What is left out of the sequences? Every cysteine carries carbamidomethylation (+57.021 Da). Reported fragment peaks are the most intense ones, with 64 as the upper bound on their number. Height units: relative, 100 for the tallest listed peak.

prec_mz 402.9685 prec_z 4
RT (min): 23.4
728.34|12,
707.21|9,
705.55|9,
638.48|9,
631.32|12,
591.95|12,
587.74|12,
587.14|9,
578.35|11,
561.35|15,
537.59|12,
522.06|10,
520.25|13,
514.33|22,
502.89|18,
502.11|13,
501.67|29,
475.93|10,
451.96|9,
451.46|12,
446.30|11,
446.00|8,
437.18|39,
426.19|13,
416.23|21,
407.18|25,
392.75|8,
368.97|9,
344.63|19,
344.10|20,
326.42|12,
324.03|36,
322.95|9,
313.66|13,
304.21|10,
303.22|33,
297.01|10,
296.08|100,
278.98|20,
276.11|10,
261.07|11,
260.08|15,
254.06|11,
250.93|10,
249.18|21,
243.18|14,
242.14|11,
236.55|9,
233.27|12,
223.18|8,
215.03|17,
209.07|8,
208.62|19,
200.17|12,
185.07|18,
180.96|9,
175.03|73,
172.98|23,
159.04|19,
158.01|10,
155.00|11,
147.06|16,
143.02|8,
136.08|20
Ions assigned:
175.03  y1+ +R
303.22  y2+ +K
416.23  y3+ +L
451.46  y7++
324.03  b2+ +CY
437.18  b3+ +I
158.01  y1-NH3+
296.08  a2+
136.08  immonium Y
Best match: CYIVATVDRDLKR
Confidence: 0.99
Molecular formula: C69H117N21O21S; Monoisotopic mass: 1607.8454 Da; Precursor error: -0.3 ppm; Cleavages seen: 6 of 12; Protein match: rRNA-processing protein FCF1 homolog (FCF1, Q9Y324); Protein's organism: Homo sapiens; Order not fixed by the main ion series: C1-Y2, V4-T6, V7-D10

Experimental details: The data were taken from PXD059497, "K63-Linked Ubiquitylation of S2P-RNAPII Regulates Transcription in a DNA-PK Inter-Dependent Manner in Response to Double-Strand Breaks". Taxonomy: Homo sapiens. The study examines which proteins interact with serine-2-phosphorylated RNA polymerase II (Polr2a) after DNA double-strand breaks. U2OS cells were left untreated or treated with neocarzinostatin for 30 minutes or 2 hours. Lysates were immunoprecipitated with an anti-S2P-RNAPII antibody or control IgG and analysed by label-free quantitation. Recorded for this sample: strain: U2OS; material: cell lysate immunoprecipitate; treatment: neocarzinostatin; time: 2 h; antibody: S2P-RNAPII; extract: immunoprecipitation, on-bead digestion. The digesting enzyme was trypsin. These are HCD spectra acquired on Orbitrap Fusion Lumos. Low-resolution MS/MS; allow 0.5 m/z on fragment masses.